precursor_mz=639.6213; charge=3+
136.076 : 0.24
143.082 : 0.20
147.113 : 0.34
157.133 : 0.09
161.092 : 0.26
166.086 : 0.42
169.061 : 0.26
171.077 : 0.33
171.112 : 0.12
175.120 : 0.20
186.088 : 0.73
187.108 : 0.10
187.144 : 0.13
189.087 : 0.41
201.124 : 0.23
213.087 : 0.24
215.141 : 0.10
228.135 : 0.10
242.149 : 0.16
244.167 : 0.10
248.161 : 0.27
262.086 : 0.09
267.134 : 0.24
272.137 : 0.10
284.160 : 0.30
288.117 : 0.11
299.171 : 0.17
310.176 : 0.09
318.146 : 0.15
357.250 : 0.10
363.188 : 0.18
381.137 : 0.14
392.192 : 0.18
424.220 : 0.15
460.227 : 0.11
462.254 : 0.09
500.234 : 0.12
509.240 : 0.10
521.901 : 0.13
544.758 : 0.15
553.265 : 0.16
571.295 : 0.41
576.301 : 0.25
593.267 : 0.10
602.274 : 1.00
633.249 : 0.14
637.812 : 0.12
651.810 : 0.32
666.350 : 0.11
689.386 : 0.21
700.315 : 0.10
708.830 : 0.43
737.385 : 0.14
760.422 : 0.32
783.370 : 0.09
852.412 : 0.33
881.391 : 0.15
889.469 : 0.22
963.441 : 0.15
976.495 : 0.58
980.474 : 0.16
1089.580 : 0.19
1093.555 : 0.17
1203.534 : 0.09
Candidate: RDNGKPDFSADVNM[Oxidation]STF
Reliability: 0.99
PTMs: oxidation on M14; Chemical formula: C80H121N23O30S; Intensity explained: 29%; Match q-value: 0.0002; Source protein: RRM domain-containing protein (hrpr-1, Q9NLD1); Location: 595-611; Neutral mass: 1915.842 Da
Ion assignments:
b11²⁺ 602.274
b13²⁺ 708.830
y1 166.086
b5 571.295
b12²⁺ 651.810
y2 267.134
b7²⁺ 392.192
b10²⁺ 544.758
int. PDFSAD 633.249
b9-H2O²⁺ 500.234
b11-H2O²⁺ 593.267
b2 272.137
b9²⁺ 509.240
b13-NH3²⁺ 700.315
b11 1203.534
b7 783.370

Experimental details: The study's record names Caenorhabditis elegans and Homo sapiens. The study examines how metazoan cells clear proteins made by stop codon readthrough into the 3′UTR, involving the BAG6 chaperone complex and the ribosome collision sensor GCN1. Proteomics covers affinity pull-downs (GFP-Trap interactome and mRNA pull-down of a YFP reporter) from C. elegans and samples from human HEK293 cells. Cleaved with trypsin. Acquisition: HCD on Q Exactive HF.